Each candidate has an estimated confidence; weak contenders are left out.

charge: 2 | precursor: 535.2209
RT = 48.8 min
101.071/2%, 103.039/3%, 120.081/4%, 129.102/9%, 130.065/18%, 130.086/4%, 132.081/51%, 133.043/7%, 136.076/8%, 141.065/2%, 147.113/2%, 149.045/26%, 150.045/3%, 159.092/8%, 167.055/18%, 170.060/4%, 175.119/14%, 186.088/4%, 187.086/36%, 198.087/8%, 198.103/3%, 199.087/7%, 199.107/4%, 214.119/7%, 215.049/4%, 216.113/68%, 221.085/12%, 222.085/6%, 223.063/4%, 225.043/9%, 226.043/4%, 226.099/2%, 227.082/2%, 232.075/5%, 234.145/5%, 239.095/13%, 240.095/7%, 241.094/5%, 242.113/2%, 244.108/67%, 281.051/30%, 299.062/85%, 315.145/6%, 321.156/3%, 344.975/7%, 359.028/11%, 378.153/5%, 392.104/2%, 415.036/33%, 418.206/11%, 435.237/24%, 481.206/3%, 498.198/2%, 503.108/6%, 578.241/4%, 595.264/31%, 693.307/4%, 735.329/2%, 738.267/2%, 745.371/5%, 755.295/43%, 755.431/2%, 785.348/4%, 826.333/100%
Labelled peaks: 175.12 [y1] | 435.24 [y3] | 595.26 [y4] | 755.30 [y5] | 378.15 [y5(2+)] | 826.33 [y6] | 244.11 [b2] | 315.15 [b3] | 321.16 [y2-17] | 418.21 [y3-17] | 578.24 [y4-17] | 738.27 [y5-17] | 498.20 [y7-17(2+)] | 226.10 [b2-18] | 216.11 [a2] | 232.08 [int(AC(cam))] | 392.10 [int(AC(cam)C(cam))] | 133.04 [C(cam) immonium] | 136.08 [Y immonium] | 159.09 [W immonium]
Rank 1: GWAC(cam)C(cam)PYR (prob. 0.99)
PTMs: carbamidomethylation on C4 and carbamidomethylation on C5
Chemical formula: C46H64N14O12S2
Theoretical neutral mass: 1068.4270 Da
Bonds covered: 5 of 7
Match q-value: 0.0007
From protein: Progranulin (GRN, P28799)
Protein positions: 540-547
Precursor neutral mass: 1068.427 Da

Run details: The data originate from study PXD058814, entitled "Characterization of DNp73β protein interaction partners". The biological source of the sample is Homo sapiens. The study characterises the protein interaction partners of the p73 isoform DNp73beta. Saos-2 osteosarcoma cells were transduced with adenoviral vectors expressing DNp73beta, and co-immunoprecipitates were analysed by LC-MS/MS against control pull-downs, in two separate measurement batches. Experimental condition: strain: Saos-2; material: cells; extract: co-immunoprecipitate. Proteolysis: trypsin. Fragmentation by HCD; spectra measured on Q Exactive HF.